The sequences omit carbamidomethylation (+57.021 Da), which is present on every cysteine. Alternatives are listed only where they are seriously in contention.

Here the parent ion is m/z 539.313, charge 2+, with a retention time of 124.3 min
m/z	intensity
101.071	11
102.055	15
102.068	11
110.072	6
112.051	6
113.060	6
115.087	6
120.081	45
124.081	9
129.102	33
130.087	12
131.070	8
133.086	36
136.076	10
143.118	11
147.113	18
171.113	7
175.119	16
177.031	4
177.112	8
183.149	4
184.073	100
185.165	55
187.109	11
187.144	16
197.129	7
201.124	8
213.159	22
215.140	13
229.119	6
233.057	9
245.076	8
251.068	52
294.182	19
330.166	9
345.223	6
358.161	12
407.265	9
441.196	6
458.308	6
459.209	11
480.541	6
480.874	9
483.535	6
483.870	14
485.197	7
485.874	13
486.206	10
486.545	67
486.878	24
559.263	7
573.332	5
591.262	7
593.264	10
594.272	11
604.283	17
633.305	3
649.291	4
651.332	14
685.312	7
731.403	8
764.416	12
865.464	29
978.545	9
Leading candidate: VLTLDELFK
Estimated confidence: secure
Modifications: none
Elemental formula: C51H84N10O15
Calculated monoisotopic mass: 1076.6118 Da
Bond coverage: 7 of 8
Protein: SAP domain-containing protein (D9Q98_005571, A0A9D4TMY0)
Position in protein: 492-500
Precursor neutral mass: 1076.611 Da
Order not fixed by the main ion series: D5-E6
Fragment ions:
101.071	11	?
102.055	15	imm E
102.068	11	?
110.072	6	?
112.051	6	?
113.060	6	?
115.087	6	?
120.081	45	imm F
124.081	9	?
129.102	33	y1-H2O
130.087	12	y1-NH3
131.070	8	?
133.086	36	?
136.076	10	?
143.118	11	?
147.113	18	y1
171.113	7	?
175.119	16	?
177.031	4	?
177.112	8	?
183.149	4	?
184.073	100	?
185.165	55	a2
187.109	11	?
187.144	16	?
197.129	7	?
201.124	8	?
213.159	22	b2
215.140	13	?
229.119	6	?
233.057	9	?
245.076	8	?
251.068	52	?
294.182	19	y2
330.166	9	int TLD
345.223	6	?
358.161	12	int LDE
407.265	9	y3
441.196	6	?
458.308	6	?
459.209	11	int TLDE
480.541	6	?
480.874	9	?
483.535	6	?
483.870	14	?
485.197	7	?
485.874	13	?
486.206	10	?
486.545	67	?
486.878	24	?
559.263	7	?
573.332	5	?
591.262	7	?
593.264	10	?
594.272	11	?
604.283	17	?
633.305	3	?
649.291	4	?
651.332	14	y5
685.312	7	?
731.403	8	?
764.416	12	y6
865.464	29	y7
978.545	9	y8

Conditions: Source organism: Chlorella vulgaris. Conditions of this sample: material: whole cells; treatment: spark discharge; extract: pellet; time: directly processed. Digestion enzyme: trypsin. Run on Q Exactive, fragmented with HCD.